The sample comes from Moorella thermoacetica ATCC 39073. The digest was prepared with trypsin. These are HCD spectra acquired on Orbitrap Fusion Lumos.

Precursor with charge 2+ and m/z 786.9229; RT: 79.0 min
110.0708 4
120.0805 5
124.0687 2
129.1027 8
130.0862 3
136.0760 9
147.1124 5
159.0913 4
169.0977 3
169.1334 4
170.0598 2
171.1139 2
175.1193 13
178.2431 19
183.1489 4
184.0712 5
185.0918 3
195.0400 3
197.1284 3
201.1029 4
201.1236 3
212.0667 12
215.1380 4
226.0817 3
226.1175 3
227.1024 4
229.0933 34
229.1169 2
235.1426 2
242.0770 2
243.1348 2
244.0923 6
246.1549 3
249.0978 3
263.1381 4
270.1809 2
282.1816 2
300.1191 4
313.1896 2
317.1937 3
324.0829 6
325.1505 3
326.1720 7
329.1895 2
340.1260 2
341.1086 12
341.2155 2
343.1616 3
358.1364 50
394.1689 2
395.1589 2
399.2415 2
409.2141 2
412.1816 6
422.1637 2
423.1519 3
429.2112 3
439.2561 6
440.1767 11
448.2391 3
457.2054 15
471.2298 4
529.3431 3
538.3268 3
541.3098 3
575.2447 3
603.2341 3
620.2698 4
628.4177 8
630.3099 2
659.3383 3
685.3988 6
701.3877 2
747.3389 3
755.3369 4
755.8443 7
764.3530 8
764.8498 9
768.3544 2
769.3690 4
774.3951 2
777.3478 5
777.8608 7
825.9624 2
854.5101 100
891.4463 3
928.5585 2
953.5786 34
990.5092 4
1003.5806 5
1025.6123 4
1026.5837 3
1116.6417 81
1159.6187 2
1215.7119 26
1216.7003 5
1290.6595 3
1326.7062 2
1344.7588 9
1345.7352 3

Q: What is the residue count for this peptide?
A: It contains 14 residues.

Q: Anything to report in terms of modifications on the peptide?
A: None.

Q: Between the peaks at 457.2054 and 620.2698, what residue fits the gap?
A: Subtraction gives 163.0644, which matches the residue mass of tyrosine (Y) (163.0633).

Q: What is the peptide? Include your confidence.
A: {"NNEVYVPEVLVAAR": "very high, 99%"}

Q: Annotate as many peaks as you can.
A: imm(Y) (136.08) | int VP-CO (169.13) | int VA (171.11) | y1 (175.12) | int VP (197.13) | int EV-CO (201.12) | b2-NH3 (212.07) | int NE-H2O (226.08) | int PE (227.10) | b2 (229.09) | int EV (229.12) | int VY-CO (235.14) | int NE (244.09) | y2 (246.15) | int VY (263.14) | y3 (317.19) | int NEV-H2O (325.15) | int VPE (326.17) | b3-H2O (340.13) | b3-NH3 (341.11) | int NEV (343.16) | b3 (358.14) | a4 (429.21) | int PEVL (439.26) | b4-NH3 (440.18) | b4 (457.21) | y5 (529.34) | int PEVLV (538.33) | b5 (620.27) | y6 (628.42) | y8 (854.51) | y9 (953.58) | y10 (1116.64) | y11 (1215.71) | y12 (1344.76)

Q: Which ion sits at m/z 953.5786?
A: The identity of the m/z 953.5786 peak is y9: the last 9 residues (VPEVLVAAR), charge 1+.

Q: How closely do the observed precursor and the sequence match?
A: Calc. m/z 786.9227, error +0.3 ppm.

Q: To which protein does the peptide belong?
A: Corrinoid methyltransferase, Methanosarcina species (Moth_2116, Q2RGN1), residues 54 to 67 (not unique: other genes encoding it, 1).

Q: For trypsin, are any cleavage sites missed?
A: None were missed.